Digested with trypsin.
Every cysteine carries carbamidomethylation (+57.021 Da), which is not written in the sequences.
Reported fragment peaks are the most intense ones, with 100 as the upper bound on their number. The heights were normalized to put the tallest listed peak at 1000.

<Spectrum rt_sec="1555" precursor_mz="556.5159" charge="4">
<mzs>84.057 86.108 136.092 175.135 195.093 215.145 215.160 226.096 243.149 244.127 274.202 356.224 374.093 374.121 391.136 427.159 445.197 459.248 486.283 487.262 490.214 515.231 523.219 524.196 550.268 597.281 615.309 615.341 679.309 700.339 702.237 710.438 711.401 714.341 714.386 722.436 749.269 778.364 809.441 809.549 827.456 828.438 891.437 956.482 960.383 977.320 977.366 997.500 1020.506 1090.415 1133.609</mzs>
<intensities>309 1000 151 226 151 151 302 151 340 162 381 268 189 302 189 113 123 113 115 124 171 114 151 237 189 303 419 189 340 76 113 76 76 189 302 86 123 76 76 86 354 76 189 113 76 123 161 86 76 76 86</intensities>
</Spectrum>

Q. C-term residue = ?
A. R = arginine.

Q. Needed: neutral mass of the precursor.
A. It comes to 2222.034 Da, via (m/z − 1.00728) × 4.

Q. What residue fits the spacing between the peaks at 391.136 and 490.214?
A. The separation is 99.078, consistent with valine (V) at residue mass 99.068.

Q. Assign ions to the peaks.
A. y4+ = 550.268; y5+ +E = 679.309; y6+ +V = 778.364; y7+ +L = 891.437; y8+ +E = 1020.506; y9+ +L = 1133.609; b3+ +QDM[Oxidation] = 391.136; b4+ +V = 490.214; b8+ = 977.366; b9+ +L = 1090.415; y5-CH4SO+ = 615.309; y6-CH4SO+ = 714.386; y7-CH4SO+ = 827.456; y10-NH3++ = 615.341; b3-NH3+ = 374.093; b6-H2O+ = 702.237; int ELL = 356.224

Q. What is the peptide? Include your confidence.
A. QDM[Oxidation]VDDQELLELVEM[Oxidation]EVR
Confidence: 99%